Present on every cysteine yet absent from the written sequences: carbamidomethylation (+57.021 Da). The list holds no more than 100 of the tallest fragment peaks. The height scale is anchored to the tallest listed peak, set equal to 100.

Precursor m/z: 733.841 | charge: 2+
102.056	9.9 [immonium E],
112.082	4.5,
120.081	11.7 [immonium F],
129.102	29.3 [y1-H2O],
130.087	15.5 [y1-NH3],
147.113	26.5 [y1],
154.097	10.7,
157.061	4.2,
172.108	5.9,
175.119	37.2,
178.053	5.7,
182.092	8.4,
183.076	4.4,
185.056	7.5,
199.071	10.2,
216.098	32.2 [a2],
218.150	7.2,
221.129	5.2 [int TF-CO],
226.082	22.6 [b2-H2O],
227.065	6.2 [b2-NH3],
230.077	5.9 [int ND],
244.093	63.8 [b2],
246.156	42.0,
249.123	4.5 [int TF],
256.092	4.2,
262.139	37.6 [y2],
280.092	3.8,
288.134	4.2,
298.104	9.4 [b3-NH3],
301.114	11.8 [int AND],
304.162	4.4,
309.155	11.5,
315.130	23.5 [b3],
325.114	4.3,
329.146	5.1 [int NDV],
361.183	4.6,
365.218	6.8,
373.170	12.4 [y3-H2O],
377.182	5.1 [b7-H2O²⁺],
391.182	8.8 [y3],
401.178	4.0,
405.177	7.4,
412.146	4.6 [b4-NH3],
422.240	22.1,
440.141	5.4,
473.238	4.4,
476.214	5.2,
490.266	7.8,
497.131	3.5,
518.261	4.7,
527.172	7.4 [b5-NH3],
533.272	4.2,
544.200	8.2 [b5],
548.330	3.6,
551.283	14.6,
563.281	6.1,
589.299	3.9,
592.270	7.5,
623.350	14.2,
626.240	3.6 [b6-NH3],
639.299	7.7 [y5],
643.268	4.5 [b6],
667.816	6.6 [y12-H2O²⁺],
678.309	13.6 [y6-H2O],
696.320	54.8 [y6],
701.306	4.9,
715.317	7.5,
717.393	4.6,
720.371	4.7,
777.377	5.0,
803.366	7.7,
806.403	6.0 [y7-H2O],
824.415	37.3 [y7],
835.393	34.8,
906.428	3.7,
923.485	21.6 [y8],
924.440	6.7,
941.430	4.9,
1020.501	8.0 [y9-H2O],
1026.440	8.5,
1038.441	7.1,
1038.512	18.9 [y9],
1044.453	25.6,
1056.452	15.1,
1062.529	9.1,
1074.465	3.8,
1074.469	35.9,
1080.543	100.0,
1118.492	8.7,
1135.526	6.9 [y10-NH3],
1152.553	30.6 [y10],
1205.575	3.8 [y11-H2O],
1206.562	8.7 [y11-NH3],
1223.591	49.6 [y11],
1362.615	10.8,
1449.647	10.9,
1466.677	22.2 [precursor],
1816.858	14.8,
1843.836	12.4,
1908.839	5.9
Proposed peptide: NEANDVKGTFEDK (near certain, 99%)
Chemical formula: C61H95N17O25
Calculated mass: 1465.6685 Da
Share of listed intensity explained: 50%
Backbone bonds with an ion: 10 of 12

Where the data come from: Sample details: organism: Physcomitrella patens. The protein sample was treated with trypsin for digestion. Run on Q Exactive.